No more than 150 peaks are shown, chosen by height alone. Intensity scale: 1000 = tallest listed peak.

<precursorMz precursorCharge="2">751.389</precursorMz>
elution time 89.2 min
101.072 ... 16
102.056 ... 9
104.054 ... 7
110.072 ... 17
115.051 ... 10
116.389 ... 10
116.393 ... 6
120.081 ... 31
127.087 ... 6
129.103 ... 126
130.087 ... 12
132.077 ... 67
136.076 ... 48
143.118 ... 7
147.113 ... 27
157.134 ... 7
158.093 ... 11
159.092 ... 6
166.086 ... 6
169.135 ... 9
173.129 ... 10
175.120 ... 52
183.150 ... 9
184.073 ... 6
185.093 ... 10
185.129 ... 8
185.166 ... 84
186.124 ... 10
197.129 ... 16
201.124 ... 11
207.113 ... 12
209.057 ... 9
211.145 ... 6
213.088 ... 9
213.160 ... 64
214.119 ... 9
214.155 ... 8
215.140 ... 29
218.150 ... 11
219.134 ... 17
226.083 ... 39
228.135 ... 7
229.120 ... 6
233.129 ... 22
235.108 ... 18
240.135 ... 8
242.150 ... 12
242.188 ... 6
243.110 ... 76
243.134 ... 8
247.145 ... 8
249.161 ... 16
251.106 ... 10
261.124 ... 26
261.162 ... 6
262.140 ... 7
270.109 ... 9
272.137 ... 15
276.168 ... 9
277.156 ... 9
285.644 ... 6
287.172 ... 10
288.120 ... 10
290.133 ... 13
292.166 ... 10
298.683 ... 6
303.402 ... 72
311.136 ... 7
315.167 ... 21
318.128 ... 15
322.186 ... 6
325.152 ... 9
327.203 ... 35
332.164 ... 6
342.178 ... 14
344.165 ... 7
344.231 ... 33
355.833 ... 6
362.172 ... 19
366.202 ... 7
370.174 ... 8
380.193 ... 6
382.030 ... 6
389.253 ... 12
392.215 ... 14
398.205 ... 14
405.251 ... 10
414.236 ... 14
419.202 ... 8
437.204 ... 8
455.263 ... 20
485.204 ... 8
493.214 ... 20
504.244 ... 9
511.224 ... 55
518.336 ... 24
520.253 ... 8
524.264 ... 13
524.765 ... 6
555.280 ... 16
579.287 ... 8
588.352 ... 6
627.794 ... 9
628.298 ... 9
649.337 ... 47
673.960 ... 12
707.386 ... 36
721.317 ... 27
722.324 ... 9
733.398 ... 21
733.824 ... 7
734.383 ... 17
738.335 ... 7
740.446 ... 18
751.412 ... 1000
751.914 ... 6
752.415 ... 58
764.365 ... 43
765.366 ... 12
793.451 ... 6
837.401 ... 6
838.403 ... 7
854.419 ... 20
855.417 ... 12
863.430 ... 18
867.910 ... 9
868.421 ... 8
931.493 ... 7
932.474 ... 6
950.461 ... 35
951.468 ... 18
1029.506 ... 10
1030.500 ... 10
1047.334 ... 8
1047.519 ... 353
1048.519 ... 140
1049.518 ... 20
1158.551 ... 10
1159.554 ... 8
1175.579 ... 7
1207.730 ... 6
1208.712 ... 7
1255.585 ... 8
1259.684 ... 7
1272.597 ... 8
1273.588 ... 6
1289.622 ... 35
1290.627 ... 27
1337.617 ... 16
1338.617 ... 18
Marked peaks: 175.12 = y1 | 276.17 = y2 | 389.25 = y3 | 649.34 = y5 | 764.37 = y6 | 863.43 = y7 | 950.46 = y8 | 1047.52 = y9 | 524.26 = y9++ | 1175.58 = y10 | 1289.62 = y11 | 213.16 = b2 | 327.20 = b3 | 455.26 = b4 | 158.09 = y1-NH3 | 1029.51 = y9-H2O | 1158.55 = y10-NH3 | 579.29 = y10-H2O++ | 1272.60 = y11-NH3 | 185.17 = a2 | 342.18 = int(VNQ) | 101.07 = immonium Q | 102.06 = immonium E | 104.05 = immonium M | 524.77 = y9++ 13C | 765.37 = y6 13C | 951.47 = y8 13C | 1048.52 = y9 13C | 1049.52 = y9 13C2 | 1159.55 = y10-NH3 13C | 1290.63 = y11 13C
First choice: LVNQPSVDMELTR
Match confidence: almost certain, 99%
Alternatives: -
Mods: none
Bond coverage: 10 of 12
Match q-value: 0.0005
Protein: Isochorismatase domain-containing protein 1 (Dmel\CG3663, Q9W127)
Position in protein: 184-196
Order not fixed by the main ion series: L1-V2, M9-E10

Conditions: Material from Drosophila melanogaster was analysed. The proteins underwent trypsin digestion. Ion dissociation was performed by HCD.